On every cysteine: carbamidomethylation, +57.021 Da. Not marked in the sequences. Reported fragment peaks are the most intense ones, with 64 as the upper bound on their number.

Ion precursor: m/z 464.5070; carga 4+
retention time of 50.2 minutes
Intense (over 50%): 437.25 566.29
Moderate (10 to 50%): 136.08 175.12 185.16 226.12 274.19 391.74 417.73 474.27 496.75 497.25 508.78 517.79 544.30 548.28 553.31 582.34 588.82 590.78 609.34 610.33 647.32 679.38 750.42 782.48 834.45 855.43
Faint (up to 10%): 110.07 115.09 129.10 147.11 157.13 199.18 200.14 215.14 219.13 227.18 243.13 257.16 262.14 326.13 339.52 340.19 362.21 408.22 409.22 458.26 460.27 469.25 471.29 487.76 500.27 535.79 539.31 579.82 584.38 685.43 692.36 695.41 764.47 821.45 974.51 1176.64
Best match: KIHTEPQLSAALEYVR
Confidence: 99%
Modified residues: none | Elemental formula: C83H135N23O25 | Mass error: -0.6 ppm | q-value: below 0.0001 | Precursor neutral mass: 1853.999 Da
Ion assignments:
- y1, 175.12
- y2, 274.19
- y3, 437.25
- y3 2+, 219.13
- y4, 566.29
- y5, 679.38
- y5 2+, 340.19
- y6, 750.42
- y7, 821.45
- b5, 609.34
- b7, 834.45
- b7 2+, 417.73
- b8 2+, 474.27
- b9 2+, 517.79
- b10 2+, 553.31
- b11, 1176.64
- b11 2+, 588.82
- y2-NH3, 257.16
- y4-H2O, 548.28
- b7-NH3 2+, 409.22
- b9-H2O 2+, 508.78
- b10-H2O 2+, 544.30
- b11-H2O 2+, 579.82
- internal LE-CO, 215.14
- internal PQ, 226.12
- internal LE, 243.13
- immonium H, 110.07
- immonium Y, 136.08

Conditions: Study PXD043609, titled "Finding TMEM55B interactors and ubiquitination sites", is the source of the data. Organism(s): Homo sapiens. The sample: strain: U2OS; material: cells; genotype: overexpression of TMEM55B-GFP; extract: GFP immunoprecipitation, gel bands. Proteins were subjected to digestion with trypsin. Measured on Orbitrap Fusion Lumos (HCD).